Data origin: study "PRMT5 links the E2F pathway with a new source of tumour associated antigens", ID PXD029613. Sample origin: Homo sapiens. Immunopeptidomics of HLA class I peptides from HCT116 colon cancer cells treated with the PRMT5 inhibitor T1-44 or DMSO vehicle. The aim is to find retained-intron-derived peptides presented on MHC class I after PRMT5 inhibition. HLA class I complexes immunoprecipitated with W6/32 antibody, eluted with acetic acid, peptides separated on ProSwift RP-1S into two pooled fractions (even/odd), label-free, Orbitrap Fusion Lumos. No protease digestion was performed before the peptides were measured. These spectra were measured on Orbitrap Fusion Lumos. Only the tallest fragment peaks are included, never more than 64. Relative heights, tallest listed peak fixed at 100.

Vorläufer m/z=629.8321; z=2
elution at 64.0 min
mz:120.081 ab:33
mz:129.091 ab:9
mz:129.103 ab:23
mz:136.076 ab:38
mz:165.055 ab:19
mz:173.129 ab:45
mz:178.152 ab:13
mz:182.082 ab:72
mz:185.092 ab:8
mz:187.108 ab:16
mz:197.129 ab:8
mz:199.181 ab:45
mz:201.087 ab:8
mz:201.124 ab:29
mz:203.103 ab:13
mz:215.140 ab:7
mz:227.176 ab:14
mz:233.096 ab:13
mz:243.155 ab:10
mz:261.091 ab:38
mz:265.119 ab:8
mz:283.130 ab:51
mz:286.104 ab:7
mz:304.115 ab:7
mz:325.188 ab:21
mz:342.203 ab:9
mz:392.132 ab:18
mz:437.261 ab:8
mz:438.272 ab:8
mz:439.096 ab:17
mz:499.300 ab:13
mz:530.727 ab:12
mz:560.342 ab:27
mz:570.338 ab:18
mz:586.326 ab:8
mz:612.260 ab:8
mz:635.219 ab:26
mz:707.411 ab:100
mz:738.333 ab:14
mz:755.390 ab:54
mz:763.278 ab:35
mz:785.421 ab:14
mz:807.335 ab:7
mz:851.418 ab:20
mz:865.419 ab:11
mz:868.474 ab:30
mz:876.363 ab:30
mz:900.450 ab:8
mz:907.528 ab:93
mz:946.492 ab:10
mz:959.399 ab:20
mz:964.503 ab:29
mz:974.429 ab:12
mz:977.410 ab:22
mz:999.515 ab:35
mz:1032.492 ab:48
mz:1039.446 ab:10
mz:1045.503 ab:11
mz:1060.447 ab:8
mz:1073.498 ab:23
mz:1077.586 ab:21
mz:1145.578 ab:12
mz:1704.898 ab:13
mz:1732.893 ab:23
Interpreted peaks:
182.082 → y1
586.326 → y4
1032.492 → y8
1145.578 → y9
227.176 → b2
342.203 → b3
964.503 → b8
1077.586 → b9
946.492 → b8-H2O
199.181 → a2
136.076 → Y immonium
Candidate: LLDTTEKYLY
Certainty: very strong
Other possibilities: none
Modifications: none | Chemical formula: C59H91N11O19 | Theoretical neutral mass: 1257.6493 Da | Matched intensity: 21% | Bond coverage: 6 of 9 | Protein match: Zinc finger protein 561 (ZNF561, Q8N587) | Position in protein: 57-66 | Taxon: Homo sapiens | Observed mass: 1257.650 Da | Order taken from the database: T4-E6, K7-Y8